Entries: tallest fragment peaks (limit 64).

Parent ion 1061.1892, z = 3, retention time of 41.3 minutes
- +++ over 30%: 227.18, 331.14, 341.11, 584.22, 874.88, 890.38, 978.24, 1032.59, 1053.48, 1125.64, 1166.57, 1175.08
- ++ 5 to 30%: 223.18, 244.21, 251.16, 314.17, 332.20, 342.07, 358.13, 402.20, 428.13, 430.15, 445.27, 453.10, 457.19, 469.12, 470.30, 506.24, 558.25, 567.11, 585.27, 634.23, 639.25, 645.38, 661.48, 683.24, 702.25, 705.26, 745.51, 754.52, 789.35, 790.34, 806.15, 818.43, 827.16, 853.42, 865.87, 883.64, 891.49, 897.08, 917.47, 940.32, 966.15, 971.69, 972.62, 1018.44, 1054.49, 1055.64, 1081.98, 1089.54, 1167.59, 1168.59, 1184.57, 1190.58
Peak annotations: 244.21 [y2 +PK] | 457.19 [y4 +GR] | 558.25 [y5 +T] | 645.38 [y6 +S] | 789.35 [y8 +SG] | 890.38 [y9 +T] | 1053.48 [y10 +Y] | 1166.57 [y11 +I] | 584.22 [y11 2+] | 806.15 [y15 2+] | 874.88 [y16 2+ +H] | 1081.98 [y20 2+] | 1175.08 [y22 2+ +VS] | 251.16 [b2 +YS] | 702.25 [y7 or b6-NH3] | 790.34 [y8 isotope] | 891.49 [y9 isotope] | 1054.49 [y10 isotope] | 1167.59 [y11 isotope]
Candidate: YSPENQDVSVSLDHPAYIIYTSGSTGRPK [almost certain]
Molecular formula: C140H213N37O48
Mass error: +3.0 ppm
Source protein: Dimodular nonribosomal peptide synthase (dhbF, P45745)
Protein positions: 592-620

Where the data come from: Origin (species): Bacillus subtilis subsp. subtilis NCIB 3610 = ATCC 6051 = DSM 10. Sample details: strain: NCIB 3610; material: pellicle biofilm cells; time: 32 h. Digestion protease: trypsin. Frag. method: HCD. Fragment masses are of low resolution, good to about 0.5 m/z.